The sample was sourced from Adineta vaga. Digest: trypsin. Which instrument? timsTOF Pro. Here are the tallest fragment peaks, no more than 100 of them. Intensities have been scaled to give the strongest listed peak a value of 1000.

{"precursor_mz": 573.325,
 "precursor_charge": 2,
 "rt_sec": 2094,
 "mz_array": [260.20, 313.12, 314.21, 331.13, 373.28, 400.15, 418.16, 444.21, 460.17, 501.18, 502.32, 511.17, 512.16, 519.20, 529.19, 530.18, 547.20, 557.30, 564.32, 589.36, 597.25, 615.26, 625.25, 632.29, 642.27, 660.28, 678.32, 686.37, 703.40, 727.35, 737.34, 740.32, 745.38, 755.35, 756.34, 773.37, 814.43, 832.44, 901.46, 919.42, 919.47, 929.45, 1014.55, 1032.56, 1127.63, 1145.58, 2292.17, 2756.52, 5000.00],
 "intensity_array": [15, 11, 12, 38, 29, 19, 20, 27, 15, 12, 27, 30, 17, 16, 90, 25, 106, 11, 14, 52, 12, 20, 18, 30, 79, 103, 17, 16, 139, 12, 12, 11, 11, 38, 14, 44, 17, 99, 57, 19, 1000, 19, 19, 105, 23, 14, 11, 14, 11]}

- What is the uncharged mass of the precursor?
  From (m/z − 1.00728) × 2 we get 1144.635 Da.

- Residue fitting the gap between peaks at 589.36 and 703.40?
  Gap: 114.04 | Match: asparagine (N) | Residue mass: 114.04

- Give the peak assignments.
  y2 +IK = 260.20 | y3 +L = 373.28 | y4 +E = 502.32 | y5 +S = 589.36 | y6 +N = 703.40 | y7 +E = 832.44 | y8 +S = 919.47 | y9 +I = 1032.56 | b3 +LIS = 314.21 | b5 +EN = 557.30 | b7 +SE = 773.37 | y6-NH3 = 686.37 | y7-H2O = 814.43 | y8-H2O = 901.46 | y9-H2O = 1014.55 | b7-H2O = 755.35 | b7-NH3 = 756.34 | a7 = 745.38 | prec-H2O^2 = 564.32 | int(SEN-H2O) = 313.12 | int(SEN) = 331.13 | int(SENS) = 418.16 | int(ISEN) = 444.21 | int(ENSE) = 460.17

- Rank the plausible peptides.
  LISENSELIK (prob. 99%)

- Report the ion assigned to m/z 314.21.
  Peak m/z 314.21 -> b3: the first 3 residues (LIS), charge 1+.

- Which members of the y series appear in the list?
  y2, y3, y4, y5, y6, y7, y8 and y9.

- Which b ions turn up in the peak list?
  b3, b5 and b7.